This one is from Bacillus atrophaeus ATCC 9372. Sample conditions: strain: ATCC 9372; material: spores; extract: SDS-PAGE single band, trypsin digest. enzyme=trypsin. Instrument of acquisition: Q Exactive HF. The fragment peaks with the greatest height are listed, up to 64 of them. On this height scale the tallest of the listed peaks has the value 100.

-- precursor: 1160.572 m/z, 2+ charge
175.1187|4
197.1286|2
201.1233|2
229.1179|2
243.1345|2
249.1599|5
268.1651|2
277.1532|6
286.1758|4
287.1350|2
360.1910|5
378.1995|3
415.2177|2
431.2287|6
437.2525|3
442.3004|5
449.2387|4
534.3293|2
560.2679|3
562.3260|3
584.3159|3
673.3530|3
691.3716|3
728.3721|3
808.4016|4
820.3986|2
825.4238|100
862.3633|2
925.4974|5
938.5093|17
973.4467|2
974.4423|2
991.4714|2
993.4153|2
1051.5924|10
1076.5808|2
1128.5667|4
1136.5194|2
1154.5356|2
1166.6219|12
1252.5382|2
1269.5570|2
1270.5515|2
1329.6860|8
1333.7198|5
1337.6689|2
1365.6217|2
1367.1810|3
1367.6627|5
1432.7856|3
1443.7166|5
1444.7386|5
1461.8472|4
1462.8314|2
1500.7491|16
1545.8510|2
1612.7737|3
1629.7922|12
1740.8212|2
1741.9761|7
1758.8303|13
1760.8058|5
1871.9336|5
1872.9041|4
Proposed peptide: YLTALEEGNYDIIPGSFYVR (0.90)
Theoretical neutral mass: 2319.1423 Da
Share of listed intensity explained: 80%
Cleavages seen: 16 of 19
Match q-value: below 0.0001
Order taken from the database: Y1-L2, G15-S16, Y18-V19
Peak assignments:
175.12 → y1
437.25 → y3
584.32 → y4
728.37 → y6
825.42 → y7
938.51 → y8
1051.59 → y9
1166.62 → y10
1329.69 → y11
1443.72 → y12
1500.75 → y13
1629.79 → y14
1758.83 → y15
1871.93 → y16
277.15 → b2
378.20 → b3
449.24 → b4
562.33 → b5
691.37 → b6
820.40 → b7
991.47 → b9
1154.54 → b10
1269.56 → b11
808.40 → y7-NH3
1612.77 → y14-NH3
1740.82 → y15-H2O
360.19 → b3-H2O
431.23 → b4-H2O
673.35 → b6-H2O
973.45 → b9-H2O
974.44 → b9-NH3
1136.52 → b10-H2O
1252.54 → b11-NH3
1365.62 → b12-NH3
249.16 → a2
534.33 → a5
201.12 → internal DI-CO
229.12 → internal DI
243.13 → internal LE
268.17 → internal IPG
286.18 → internal LTA
415.22 → internal TALE
1270.55 → b11 iso1